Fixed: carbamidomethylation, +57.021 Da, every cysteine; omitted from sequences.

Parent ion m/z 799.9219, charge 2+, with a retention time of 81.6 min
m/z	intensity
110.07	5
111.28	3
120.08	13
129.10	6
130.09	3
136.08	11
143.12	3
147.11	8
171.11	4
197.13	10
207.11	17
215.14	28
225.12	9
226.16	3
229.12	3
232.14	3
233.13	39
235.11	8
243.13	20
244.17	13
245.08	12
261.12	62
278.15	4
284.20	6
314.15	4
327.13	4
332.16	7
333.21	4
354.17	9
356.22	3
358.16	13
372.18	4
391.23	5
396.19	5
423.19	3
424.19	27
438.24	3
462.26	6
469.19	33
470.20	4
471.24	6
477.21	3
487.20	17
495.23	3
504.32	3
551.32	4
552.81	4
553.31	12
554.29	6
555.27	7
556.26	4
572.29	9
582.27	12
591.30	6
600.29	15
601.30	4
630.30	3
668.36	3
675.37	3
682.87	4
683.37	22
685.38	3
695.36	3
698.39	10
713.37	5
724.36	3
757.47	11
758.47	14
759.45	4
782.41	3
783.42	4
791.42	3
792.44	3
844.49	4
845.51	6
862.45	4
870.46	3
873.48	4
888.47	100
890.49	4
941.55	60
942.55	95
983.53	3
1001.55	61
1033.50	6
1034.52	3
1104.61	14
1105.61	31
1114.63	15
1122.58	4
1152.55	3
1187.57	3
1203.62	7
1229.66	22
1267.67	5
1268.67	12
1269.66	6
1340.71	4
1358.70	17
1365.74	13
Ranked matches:
* SFPYYPSPGVLFPK | secure
Elemental formula: C81H111N15O19 | Intensity explained: 18% | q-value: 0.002 | From protein: Heterochromatin protein 1-binding protein 3 (Hp1bp3, Q3TEA8) | Residues: 412-425 | Neutral mass: 1597.829 Da | Specificity: one end was not made by the enzyme
Identified fragments: 147.11: y1 | 244.17: y2 | 391.23: y3 | 504.32: y4 | 757.47: y7 | 844.49: y8 | 941.55: y9 | 1104.61: y10 | 552.81: y10^2 | 1267.67: y11 | 682.87: y12^2 | 235.11: b2 | 332.16: b3 | 495.23: b4 | 129.10: y1-18 | 130.09: y1-17 | 226.16: y2-18 | 314.15: b3-18 | 477.21: b4-18 | 207.11: a2 | 120.08: imm(F) | 136.08: imm(Y)

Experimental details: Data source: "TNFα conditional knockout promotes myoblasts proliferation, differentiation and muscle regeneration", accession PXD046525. The material is from Mus musculus. Sample conditions: material: primary myoblasts; genotype: floxed control (Tnf flox); time: 2 days differentiation; extract: nuclear protein fraction. Enzyme: trypsin. Run on Orbitrap Exploris 480, fragmented with HCD.